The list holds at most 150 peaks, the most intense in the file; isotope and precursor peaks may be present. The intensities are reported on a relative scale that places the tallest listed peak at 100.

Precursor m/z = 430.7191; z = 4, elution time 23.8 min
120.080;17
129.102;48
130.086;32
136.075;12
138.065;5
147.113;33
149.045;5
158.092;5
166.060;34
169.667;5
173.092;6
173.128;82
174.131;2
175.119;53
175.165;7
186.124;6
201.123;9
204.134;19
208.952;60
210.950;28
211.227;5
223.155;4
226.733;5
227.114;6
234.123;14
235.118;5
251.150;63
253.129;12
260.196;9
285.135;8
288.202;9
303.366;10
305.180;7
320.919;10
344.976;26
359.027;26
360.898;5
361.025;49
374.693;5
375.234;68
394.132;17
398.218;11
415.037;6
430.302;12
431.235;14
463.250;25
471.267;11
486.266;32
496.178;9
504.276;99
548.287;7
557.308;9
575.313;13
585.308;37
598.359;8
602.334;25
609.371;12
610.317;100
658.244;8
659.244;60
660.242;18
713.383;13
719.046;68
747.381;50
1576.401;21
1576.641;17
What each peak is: 175.12 y1 +R, 288.20 y2 +I, 375.23 y3 +S, 504.28 y4 +E, 575.31 y5 +A, 471.27 b4, 585.31 b5 +N, 158.09 y1-NH3, 486.27 y4-H2O, 557.31 y5-H2O, 227.11 b2-NH3
Interpretation: SRLNNKDSETAESIR
Confidence: 99%
Other contenders: -
PTMs: none | Formula: C68H118N24O28 | Monoisotopic mass: 1718.8547 Da | Cleavages seen: 7 of 14 | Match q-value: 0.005 | Organism: Schistosoma mansoni | Measured neutral mass: 1718.847 Da | Order not shown by the fragments: S1-N4, K6-T10
Probably mixed in: IHFGTTGK [z=2] - 147.11 y1, 204.13 y2, 251.15 b2, 305.18 y3, 398.22 b3, 463.25 y5, 610.32 y6, 747.38 y7

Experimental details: The sample comes from Schistosoma mansoni. The digest was prepared with trypsin. What were the spectra measured on? Q Exactive HF.